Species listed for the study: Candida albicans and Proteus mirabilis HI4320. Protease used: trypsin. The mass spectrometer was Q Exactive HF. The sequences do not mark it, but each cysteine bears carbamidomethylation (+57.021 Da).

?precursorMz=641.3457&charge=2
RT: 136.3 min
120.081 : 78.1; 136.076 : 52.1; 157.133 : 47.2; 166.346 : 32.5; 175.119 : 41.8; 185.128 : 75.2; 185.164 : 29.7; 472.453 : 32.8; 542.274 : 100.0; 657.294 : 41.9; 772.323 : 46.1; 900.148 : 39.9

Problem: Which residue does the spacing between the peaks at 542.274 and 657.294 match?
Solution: A residue mass of 115.027, that of aspartate (D), matches the observed gap of 115.020.

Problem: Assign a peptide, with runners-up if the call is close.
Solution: LAIVIDDFGYR
How sure: 99%
Could also be: none in contention

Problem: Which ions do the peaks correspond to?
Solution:
ion	m/z
imm(F)	120.081
imm(Y)	136.076
a2	157.133
y1	175.119
b2	185.128
y4	542.274
y5	657.294
y6	772.323

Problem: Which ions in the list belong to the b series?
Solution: b2.

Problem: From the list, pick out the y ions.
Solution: y1, y4, y5 and y6.

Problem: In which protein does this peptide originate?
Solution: Exported polysaccharide deacetylase (PMI3179, B4F135, Proteus mirabilis), residues 33 to 43.

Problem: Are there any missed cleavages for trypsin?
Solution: There are none.